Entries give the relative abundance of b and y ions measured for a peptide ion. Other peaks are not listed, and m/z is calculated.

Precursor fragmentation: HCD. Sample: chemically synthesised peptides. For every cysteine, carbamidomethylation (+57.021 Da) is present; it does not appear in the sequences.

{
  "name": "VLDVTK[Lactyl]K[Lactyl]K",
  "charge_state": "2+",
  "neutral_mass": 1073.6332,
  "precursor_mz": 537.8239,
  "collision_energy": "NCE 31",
  "data": [[147.113,598,"y1"],[213.160,331,"b2"],[324.700,17,"y4(2+)"],[328.187,205,"b3"],[347.229,182,"y2"],[374.234,34,"y5(2+)"],[431.748,11,"y6(2+)"],[488.290,35,"y7(2+)"],[547.345,143,"y3"],[648.393,237,"y4"],[747.461,241,"y5"],[862.488,1000,"y6"],[975.572,195,"y7"]]
}

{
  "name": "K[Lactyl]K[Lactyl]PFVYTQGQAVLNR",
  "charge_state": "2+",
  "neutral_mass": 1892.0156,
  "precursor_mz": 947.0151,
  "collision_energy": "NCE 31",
  "data": [[175.119,208,"y1"],[289.162,112,"y2"],[401.239,541,"b2"],[402.246,179,"y3"],[443.249,76,"y8(2+)"],[493.773,9,"y9(2+)"],[501.314,33,"y4"],[572.352,52,"y5"],[575.304,30,"y10(2+)"],[645.361,63,"b4"],[700.410,23,"y6"],[744.429,38,"b5"],[746.899,86,"y13(2+)"],[757.432,133,"y7"],[846.957,41,"y14(2+)"],[885.490,124,"y8"],[907.492,15,"b6"],[986.538,202,"y9"],[1149.601,483,"y10"],[1248.670,182,"y11"],[1392.716,9,"b11"],[1395.738,71,"y12"],[1492.791,1000,"y13"],[1692.907,10,"y14"]]
}

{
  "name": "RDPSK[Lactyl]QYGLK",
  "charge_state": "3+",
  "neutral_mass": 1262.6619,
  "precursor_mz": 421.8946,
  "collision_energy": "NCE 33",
  "data": [[147.113,658,"y1"],[159.113,22,"y3(2+)"],[185.098,22,"b3(2+)"],[240.644,16,"y4(2+)"],[260.197,173,"y2"],[272.135,1000,"b2"],[317.218,486,"y3"],[328.672,27,"b5(2+)"],[369.188,168,"b3"],[404.732,18,"y6(2+)"],[448.248,24,"y7(2+)"],[456.220,192,"b4"],[480.282,655,"y4"],[608.340,261,"y5"],[784.395,152,"b6"],[808.456,108,"y6"],[895.488,33,"y7"],[1004.480,48,"b8"]]
}

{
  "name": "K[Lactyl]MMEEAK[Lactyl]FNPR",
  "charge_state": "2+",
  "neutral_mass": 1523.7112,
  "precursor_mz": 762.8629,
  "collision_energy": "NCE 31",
  "data": [[175.119,283,"y1"],[272.172,459,"y2"],[332.164,576,"b2"],[361.148,8,"b5(2+)"],[367.203,12,"y5(2+)"],[386.215,260,"y3"],[463.204,341,"b3"],[533.283,348,"y4"],[592.247,79,"b4"],[721.290,9,"b5"],[733.399,378,"y5"],[792.327,14,"b6"],[804.436,476,"y6"],[933.479,437,"y7"],[992.443,4,"b7"],[1062.521,554,"y8"],[1139.511,15,"b8"],[1193.562,1000,"y9"],[1324.602,239,"y10"]]
}